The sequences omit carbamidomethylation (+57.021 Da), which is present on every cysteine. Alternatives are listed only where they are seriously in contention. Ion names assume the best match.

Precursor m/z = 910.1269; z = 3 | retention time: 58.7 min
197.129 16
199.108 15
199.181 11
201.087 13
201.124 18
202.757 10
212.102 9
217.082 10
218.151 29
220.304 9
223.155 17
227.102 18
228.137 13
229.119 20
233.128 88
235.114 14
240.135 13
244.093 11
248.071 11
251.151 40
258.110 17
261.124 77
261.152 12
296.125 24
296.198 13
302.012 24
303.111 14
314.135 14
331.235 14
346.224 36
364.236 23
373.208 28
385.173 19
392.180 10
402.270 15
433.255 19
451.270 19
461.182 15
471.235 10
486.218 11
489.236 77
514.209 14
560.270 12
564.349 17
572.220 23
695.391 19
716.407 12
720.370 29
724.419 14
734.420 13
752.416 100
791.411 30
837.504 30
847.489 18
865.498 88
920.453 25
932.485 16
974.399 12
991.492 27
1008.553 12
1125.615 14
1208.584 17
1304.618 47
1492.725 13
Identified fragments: 218.151 is y(2) +AK, 331.235 is y(3) +L, 402.270 is y(4) +A, 720.370 is y(7) +SCA, 791.411 is y(8) +A, 920.453 is y(9) +E, 991.492 is y(10) +A, 1304.618 is y(13) +PSE, 251.151 is b(2) +HL, 364.236 is b(3) +L, 451.270 is b(4) +S, 564.349 is b(5) +L, 695.391 is b(6) +M, 752.416 is b(7) +G, 865.498 is b(8) +I, 433.255 is b(8)++, 1125.615 is b(10) +PY, 201.124 is y(2)-NH3, 346.224 is b(3)-H2O, 847.489 is b(8)-H2O, 223.155 is a(2), 724.419 is a(7), 837.504 is a(8), 201.087 is int. EA, 217.082 is int. SE, 229.119 is int. LD, 233.128 is int. PY-CO, 248.071 is int. SC, 261.124 is int. PY, 296.125 is int. PSE-H2O, 303.111 is int. CAA, 314.135 is int. PSE, 385.173 is int. APSE, 392.180 is int. YLD, 489.236 is int. PYLD, 560.270 is int. PYLDA
Proposed peptide: HLLSLMGIPYLDAPSEAEASCAALAK (99%)
PTMs: only the fixed ones
Chemical formula: C120H194N30O38S2
Monoisotopic mass: 2727.3612 Da
Precursor mass error: -0.8 ppm
Explained intensity: 73%
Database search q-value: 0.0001
From protein: Flap endonuclease 1 (Fen1, P39749)
Location: 141-166

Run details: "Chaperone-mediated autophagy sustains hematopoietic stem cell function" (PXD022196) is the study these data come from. Derived from Mus musculus. The study asks how chaperone-mediated autophagy (CMA) supports hematopoietic stem cell function, protein quality control and fatty acid metabolism upon stimulation and with age. Sorted mouse LSK cells were profiled by gel-based proteomics, where each gel band is a separate run. Protein cleavage by trypsin.